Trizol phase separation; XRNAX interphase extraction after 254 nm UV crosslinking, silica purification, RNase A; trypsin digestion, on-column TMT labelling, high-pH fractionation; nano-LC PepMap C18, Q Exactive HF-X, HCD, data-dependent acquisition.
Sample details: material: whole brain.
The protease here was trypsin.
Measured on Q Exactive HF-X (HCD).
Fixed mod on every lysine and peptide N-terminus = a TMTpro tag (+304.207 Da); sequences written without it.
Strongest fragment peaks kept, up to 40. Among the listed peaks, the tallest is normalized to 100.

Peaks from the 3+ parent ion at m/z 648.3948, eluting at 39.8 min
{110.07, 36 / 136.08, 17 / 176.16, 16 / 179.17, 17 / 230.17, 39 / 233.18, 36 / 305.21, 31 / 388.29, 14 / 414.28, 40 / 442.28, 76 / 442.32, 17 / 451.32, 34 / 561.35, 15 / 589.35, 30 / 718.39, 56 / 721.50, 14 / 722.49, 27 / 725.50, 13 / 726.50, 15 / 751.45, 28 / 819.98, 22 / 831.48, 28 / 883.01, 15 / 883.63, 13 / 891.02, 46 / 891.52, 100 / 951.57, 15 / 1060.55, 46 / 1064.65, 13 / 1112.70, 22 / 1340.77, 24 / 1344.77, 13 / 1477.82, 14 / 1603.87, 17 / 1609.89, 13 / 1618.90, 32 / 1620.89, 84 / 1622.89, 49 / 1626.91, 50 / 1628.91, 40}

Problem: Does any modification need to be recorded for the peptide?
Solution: No, none.

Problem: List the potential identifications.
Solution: HFELGGDKK
Match probability: 99%

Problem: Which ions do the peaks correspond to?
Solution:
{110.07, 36 H immonium / 136.08, 17 ? / 176.16, 16 ? / 179.17, 17 ? / 230.17, 39 ? / 233.18, 36 ? / 305.21, 31 intact tag / 388.29, 14 ? / 414.28, 40 a1 / 442.28, 76 b1 / 442.32, 17 y2^2 / 451.32, 34 y1 / 561.35, 15 a2 / 589.35, 30 b2 / 718.39, 56 b3 / 721.50, 14 ? / 722.49, 27 ? / 725.50, 13 ? / 726.50, 15 ? / 751.45, 28 y8^2 / 819.98, 22 ? / 831.48, 28 b4 / 883.01, 15 ? / 883.63, 13 y2 / 891.02, 46 ? / 891.52, 100 ? / 951.57, 15 ? / 1060.55, 46 b7 / 1064.65, 13 ? / 1112.70, 22 y5 / 1340.77, 24 ? / 1344.77, 13 ? / 1477.82, 14 ? / 1603.87, 17 ? / 1609.89, 13 ? / 1618.90, 32 ? / 1620.89, 84 ? / 1622.89, 49 ? / 1626.91, 50 ? / 1628.91, 40 ?}

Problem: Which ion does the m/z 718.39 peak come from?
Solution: Ion: b3. m/z: 718.39. Corresponds to the first 3 residues (HFE), charge 1+.

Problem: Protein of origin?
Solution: Large ribosomal subunit protein eL42 (Rpl36a, P83882), residues 90 to 98; it is shared, with other genes numbering 1.

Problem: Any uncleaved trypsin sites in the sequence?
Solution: Missed sites: 1, after K8.

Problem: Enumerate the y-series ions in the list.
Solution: y1, y2, y5 and y8.